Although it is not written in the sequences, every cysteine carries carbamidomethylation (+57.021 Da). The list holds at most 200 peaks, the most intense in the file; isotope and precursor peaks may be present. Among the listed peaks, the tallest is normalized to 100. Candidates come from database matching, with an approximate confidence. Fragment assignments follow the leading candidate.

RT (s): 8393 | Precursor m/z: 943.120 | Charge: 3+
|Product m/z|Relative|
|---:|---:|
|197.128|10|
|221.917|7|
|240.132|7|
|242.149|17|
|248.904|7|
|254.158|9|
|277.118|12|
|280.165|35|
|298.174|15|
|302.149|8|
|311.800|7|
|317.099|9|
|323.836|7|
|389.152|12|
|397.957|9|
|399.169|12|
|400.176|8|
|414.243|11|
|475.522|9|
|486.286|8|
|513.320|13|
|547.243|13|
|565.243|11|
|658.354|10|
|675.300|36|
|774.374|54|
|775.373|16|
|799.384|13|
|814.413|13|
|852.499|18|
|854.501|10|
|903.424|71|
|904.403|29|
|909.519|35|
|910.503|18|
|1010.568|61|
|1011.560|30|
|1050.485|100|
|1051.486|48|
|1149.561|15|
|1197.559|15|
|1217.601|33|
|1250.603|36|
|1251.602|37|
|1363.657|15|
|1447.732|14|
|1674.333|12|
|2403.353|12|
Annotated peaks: 547.243 y(4)+ | 675.300 y(5)+ +Q | 774.374 y(6)+ +V | 903.424 y(7)+ +E | 1050.485 y(8)+ +F | 1149.561 y(9)+ +V | 1250.603 y(10)+ +T | 280.165 internal PVT-H2O | 298.174 internal PVT | 775.373 y(6)+ isotope | 1051.486 y(8)+ isotope | 1251.602 y(10)+ isotope
Candidate: [Acetyl]-KDINDNPPTCPSPVTVFEVQENER [probable]
Mods: acetylation on the N-terminus
Elemental formula: C120H187N33O44S
Bonds covered: 7 of 23
Protein's organism: Homo sapiens
Precursor neutral mass: 2826.338 Da
Stretches of unproven order: K1-V14, E21-R24

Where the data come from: Sample species: Homo sapiens. MS/MS fragmentation: HCD.